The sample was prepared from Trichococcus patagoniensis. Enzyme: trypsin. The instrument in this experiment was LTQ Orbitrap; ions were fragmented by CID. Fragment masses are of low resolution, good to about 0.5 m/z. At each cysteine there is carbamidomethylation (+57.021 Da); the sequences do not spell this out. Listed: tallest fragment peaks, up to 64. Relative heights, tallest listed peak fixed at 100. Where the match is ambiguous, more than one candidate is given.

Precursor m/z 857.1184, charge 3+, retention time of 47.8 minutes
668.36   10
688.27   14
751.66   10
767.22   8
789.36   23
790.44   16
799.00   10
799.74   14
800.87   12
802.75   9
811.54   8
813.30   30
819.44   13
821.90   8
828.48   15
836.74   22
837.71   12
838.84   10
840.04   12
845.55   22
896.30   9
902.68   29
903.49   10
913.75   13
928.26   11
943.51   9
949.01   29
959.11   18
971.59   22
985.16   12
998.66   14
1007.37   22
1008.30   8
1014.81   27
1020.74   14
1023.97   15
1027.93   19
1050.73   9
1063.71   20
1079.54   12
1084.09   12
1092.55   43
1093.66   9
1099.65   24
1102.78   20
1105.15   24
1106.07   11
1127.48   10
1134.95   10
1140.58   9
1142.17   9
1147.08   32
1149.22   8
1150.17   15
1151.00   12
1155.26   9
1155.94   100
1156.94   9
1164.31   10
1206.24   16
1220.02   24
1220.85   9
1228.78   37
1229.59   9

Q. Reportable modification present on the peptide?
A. No modification to report.

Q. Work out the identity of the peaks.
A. y8 (902.68) | y10 (1102.78) | y15++ (751.66) | y21++ (1105.15) | y22++ (1155.94) | y23++ (1220.02) | b15++ (799.00) | y8 13C (903.49)

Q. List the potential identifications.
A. MKTYQLMATAASGIEAITGNELKK (99%)